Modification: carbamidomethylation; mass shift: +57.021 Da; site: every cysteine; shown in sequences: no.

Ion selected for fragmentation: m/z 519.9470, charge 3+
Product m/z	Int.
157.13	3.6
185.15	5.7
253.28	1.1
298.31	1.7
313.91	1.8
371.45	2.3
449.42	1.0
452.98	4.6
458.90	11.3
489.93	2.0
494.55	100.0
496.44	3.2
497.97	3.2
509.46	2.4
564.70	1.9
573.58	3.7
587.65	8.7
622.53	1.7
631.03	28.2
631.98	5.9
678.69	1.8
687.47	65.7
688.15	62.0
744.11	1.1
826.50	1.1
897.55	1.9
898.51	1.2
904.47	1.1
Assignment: ALIDQIYDIHAASK
Assignment confidence: high
Other candidates: n/a
PTMs: none; Molecular formula: C70H112N18O22; Calculated monoisotopic mass: 1556.8199 Da; Precursor error: -0.4 ppm; Explained intensity: 38%; Backbone bonds with an ion: 6 of 13; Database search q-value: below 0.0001; Observed mass: 1556.819 Da; Stretches of unproven order: A1-L2, D8-K14
Ions assigned:
371.45 → y_7++
904.47 → y_8
509.46 → y_9++
573.58 → y_10++
631.03 → y_11++
687.47 → y_12++
458.90 → y_12+++
185.15 → b_2
157.13 → a_2

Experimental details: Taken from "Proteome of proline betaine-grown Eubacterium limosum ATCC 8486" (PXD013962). The sample comes from Eubacterium limosum. Protein digestion was performed with trypsin. The instrument used was Orbitrap Fusion. Fragment m/z values are accurate only to about 0.5.